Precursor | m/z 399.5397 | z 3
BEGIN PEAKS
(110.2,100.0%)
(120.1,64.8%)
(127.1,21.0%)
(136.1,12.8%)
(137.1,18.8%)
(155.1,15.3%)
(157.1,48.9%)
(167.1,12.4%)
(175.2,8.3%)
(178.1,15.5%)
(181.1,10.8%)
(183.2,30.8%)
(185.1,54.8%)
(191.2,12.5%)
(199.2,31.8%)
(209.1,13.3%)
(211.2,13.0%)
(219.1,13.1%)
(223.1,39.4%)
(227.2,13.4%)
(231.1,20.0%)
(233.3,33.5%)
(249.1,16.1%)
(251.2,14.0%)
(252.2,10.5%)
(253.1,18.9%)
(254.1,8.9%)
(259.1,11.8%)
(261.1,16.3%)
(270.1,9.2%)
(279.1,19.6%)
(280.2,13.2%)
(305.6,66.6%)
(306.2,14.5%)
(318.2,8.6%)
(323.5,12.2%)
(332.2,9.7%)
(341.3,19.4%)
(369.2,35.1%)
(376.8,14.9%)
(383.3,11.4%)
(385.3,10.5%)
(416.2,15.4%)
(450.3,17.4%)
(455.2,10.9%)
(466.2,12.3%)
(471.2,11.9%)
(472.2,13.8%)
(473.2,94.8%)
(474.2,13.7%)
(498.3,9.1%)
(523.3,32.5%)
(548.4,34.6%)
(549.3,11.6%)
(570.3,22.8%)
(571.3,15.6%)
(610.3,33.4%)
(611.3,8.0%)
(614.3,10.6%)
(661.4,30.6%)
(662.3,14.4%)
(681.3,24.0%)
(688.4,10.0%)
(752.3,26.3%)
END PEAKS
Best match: SPLFAAHGGSSR(+10.01), confident
PTMs: a heavy SILAC label on R12 | Elemental formula: C45[13C]6H79N13[15N]4O16 | Precursor mass error: -0.1 ppm | Intensity explained: 45% | Source protein: Glutamine-dependent NAD(+) synthetase (NADSYN1, Q6IA69) | Species: Homo sapiens | Residues the ladder does not order: S1-L3, G9-R12
Matched peaks:
- 110.2: imm. H
- 120.1: imm. F
- 157.1: a2+
- 167.1: b2-H2O+ or y1-H2O+
- 185.1: y1+ or b2+
- 270.1: a3+
- 305.6: y6++
- 341.3: y7++
- 376.8: y8++
- 416.2: y4+
- 450.3: y9++
- 455.2: y5-H2O+
- 473.2: y5+
- 474.2: y5+ 13C
- 610.3: y6+
- 611.3: y6+ 13C
- 681.3: y7+
- 752.3: y8+

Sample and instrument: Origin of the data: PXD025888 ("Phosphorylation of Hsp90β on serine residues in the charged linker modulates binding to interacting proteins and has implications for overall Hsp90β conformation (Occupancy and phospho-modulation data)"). Sample origin: Homo sapiens. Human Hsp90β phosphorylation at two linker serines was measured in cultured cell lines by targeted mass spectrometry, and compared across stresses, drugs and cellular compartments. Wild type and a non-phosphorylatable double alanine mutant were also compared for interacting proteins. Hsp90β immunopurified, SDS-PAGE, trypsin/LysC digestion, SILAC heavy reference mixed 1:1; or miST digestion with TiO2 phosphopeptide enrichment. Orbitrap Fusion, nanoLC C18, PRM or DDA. Acquired on Orbitrap Fusion. Fragment m/z values are accurate only to about 0.5.